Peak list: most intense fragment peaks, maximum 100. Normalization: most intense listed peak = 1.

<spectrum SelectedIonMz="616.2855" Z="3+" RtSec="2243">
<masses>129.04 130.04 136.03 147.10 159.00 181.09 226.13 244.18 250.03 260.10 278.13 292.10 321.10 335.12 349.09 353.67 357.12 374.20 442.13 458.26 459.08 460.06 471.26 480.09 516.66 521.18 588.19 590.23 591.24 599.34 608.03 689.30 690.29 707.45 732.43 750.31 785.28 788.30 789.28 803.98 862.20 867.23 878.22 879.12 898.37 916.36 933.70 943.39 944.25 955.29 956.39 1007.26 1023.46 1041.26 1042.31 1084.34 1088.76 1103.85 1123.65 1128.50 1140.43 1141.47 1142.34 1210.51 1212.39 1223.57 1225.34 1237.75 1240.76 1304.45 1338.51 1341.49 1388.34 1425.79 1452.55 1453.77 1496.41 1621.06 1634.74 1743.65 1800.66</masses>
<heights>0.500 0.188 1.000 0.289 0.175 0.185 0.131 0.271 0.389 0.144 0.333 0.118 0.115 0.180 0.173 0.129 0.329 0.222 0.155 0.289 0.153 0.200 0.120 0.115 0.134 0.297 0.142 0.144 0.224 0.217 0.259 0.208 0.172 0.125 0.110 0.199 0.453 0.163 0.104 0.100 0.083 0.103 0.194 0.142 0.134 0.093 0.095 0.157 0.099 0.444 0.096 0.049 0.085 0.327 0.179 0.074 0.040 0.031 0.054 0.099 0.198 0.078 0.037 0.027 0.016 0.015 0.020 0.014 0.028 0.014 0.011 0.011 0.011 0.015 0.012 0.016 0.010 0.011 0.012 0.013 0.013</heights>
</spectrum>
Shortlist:
1) QGYQMVVYQEYHSSK: 99%
Elemental formula: C82H119N21O26S
Calculated monoisotopic mass: 1845.8356 Da
Precursor error: -0.5 ppm
Matched intensity: 43%
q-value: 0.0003
Protein: Vitellogenin-A2 (P18709)
Precursor neutral mass: 1845.835 Da
Interpreted peaks:
- 147.10: y1
- 321.10: y3
- 458.26: y4
- 750.31: y6
- 878.22: y7
- 1041.26: y8
- 521.18: y8^2
- 1140.43: y9
- 349.09: b3
- 608.03: b5
- 707.45: b6
- 129.04: y1-H2O
- 460.06: b4-NH3
- 590.23: b5-H2O
- 591.24: b5-NH3
- 689.30: b6-H2O
- 788.30: b7-H2O
- 136.03: Imm-Y
- 789.28: b7-H2O+i
- 1042.31: y8+i
- 1141.47: y9+i

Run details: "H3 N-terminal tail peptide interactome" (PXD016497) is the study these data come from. In terms of species, the sample is from Xenopus laevis. Conditions of this sample: material: egg extract; extract: biotinylated H3.3 N-terminal tail peptide pull-down, streptavidin beads. Digested with trypsin. Spectra from Orbitrap Fusion, fragmentation method HCD. Fragment m/z values are accurate only to about 0.5.